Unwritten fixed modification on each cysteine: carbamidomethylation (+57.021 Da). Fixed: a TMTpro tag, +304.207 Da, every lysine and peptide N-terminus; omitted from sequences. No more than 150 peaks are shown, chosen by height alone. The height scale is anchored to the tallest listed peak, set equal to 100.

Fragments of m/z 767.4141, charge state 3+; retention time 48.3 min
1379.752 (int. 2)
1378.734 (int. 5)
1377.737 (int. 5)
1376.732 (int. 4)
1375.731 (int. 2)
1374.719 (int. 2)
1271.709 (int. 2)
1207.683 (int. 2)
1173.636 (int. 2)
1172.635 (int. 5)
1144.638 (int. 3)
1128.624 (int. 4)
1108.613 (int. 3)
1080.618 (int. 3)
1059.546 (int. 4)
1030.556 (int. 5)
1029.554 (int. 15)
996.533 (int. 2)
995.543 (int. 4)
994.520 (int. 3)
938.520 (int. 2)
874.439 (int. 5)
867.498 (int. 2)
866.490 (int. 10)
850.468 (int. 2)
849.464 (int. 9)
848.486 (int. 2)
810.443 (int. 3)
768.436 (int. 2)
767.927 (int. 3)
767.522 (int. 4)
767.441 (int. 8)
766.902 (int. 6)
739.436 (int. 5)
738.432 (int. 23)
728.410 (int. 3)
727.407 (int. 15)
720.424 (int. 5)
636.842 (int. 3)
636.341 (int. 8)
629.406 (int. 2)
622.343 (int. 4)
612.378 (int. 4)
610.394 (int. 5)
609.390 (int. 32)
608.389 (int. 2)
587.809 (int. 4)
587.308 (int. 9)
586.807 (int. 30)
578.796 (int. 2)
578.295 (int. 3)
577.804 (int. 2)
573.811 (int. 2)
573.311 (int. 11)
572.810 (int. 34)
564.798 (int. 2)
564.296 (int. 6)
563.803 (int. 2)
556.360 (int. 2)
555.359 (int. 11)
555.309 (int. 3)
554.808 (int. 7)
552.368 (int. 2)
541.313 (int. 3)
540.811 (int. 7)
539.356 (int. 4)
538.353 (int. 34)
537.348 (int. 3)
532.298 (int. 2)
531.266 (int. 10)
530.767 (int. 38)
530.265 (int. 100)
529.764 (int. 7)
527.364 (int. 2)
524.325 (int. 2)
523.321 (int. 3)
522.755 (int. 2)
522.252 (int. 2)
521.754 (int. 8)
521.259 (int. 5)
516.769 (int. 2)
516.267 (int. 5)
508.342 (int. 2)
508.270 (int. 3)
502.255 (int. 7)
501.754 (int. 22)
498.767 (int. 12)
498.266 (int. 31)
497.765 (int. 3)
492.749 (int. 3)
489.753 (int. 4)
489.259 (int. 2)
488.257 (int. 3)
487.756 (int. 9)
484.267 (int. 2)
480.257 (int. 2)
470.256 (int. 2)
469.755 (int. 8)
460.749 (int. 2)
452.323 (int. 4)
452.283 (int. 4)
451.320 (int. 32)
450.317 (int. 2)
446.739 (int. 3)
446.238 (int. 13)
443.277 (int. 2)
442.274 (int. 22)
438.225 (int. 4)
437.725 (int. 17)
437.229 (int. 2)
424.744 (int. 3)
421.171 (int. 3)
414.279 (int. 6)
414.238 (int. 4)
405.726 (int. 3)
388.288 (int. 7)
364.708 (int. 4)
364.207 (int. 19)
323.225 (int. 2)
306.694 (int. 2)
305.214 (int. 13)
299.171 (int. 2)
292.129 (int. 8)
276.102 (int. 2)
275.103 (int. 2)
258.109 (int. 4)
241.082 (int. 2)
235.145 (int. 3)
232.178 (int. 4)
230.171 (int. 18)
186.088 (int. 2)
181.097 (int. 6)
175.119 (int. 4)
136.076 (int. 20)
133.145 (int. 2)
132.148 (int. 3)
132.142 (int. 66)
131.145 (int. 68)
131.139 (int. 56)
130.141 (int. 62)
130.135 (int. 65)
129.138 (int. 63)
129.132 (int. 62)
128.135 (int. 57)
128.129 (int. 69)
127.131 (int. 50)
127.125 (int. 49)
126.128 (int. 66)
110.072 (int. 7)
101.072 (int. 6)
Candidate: HLGDM(+15.99)QGLVYQEASK - 99%
Modifications: oxidation on M5
Molecular formula: C88[13C]14H164N22[15N]4O31S
Theoretical neutral mass: 2299.2128 Da
Share of listed intensity explained: 80%
Bond coverage: 14 of 14
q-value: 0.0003
Peak labels: 101.072 immonium Q, 110.072 immonium H, 126.128 reporter ion, 127.125 reporter ion, 127.131 reporter ion, 128.129 reporter ion, 128.135 reporter ion, 129.132 reporter ion, 129.138 reporter ion, 130.135 reporter ion, 130.141 reporter ion, 131.139 reporter ion, 131.145 reporter ion, 132.142 reporter ion, 132.148 reporter ion, 133.145 reporter ion, 136.076 immonium Y, 186.088 internal QG, 258.109 internal QE, 276.102 internal M(+15.99)Q, 292.129 internal YQ, 299.171 internal QGL, 305.214 whole tag, 306.694 b3++, 364.207 b4++, 364.708 b4++ isotope, 414.279 a1, 421.171 internal YQE, 424.744 y5-H2O++, 437.725 b5++, 438.225 b5++ isotope, 442.274 b1, 443.277 b1 isotope, 451.320 y1, 452.323 y1 isotope, 492.749 b6-H2O++, 501.754 b6++, 502.255 b6++ isotope, 521.259 b7-H2O++, 521.754 b7-NH3++, 522.252 b7-NH3++ isotope, 522.755 b7-NH3++ 2nd isotope, 527.364 a2, 530.265 b7++, 530.767 b7++ isotope, 531.266 b7++ 2nd isotope, 537.348 b2-H2O, 538.353 y2, 539.356 y2 isotope, 555.359 b2, 556.360 b2 isotope, 577.804 b8-H2O++, 578.295 b8-NH3++, 578.796 b8-NH3++ isotope, 586.807 b8++, 587.308 b8++ isotope, 587.809 b8++ 2nd isotope, 609.390 y3, 610.394 y3 isotope, 612.378 b3, 636.341 b9++, 636.842 b9++ isotope, 720.424 y4-H2O, 727.407 b4, 728.410 b4 isotope, 738.432 y4, 739.436 y4 isotope, 810.443 b5-CH4SO, 848.486 y5-H2O, 849.464 y5-NH3, 850.468 y5-NH3 isotope, 866.490 y5, 867.498 y5 isotope, 874.439 b5, 1029.554 y6, 1030.556 y6 isotope, 1108.613 b8-CH4SO, 1128.624 y7, 1207.683 b9-CH4SO

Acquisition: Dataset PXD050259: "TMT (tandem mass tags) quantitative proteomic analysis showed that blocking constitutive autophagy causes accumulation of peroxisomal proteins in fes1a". Origin (species): Arabidopsis thaliana. The sample: material: seedlings; medium: MS solid medium. Proteins were cut into peptides with trypsin. Instrument: Q Exactive HF (fragmentation by HCD).